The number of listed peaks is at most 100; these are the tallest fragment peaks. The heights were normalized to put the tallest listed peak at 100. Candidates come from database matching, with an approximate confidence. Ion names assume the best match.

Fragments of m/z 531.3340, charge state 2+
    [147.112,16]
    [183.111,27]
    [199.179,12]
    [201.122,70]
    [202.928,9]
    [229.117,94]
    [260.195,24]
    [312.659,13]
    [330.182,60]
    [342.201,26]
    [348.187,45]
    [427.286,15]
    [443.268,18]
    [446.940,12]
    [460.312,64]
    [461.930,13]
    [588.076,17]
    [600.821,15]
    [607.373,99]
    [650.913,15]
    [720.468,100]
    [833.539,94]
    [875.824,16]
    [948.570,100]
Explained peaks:
ion	m/z
y1	147.112
y2	260.195
y4	460.312
y5	607.373
y6	720.468
y7	833.539
y8	948.570
b2	229.117
b3	342.201
a2	201.122
internal LFS-H2O	330.182
internal LFS	348.187
Top candidate: IDLLFSLIK (99%)
PTMs: none
Chemical formula: C52H88N10O13
Calculated mass: 1060.6532 Da
Precursor error: +0.2 ppm
Share of listed intensity explained: 81%
Cleavages seen: 7 of 8
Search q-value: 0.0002
Measured neutral mass: 1060.653 Da

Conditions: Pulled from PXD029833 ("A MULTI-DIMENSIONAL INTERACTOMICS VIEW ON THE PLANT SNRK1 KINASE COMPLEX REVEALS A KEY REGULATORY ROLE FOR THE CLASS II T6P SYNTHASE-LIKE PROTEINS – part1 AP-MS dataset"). The specimen is from Arabidopsis thaliana. Proteolysis: trypsin.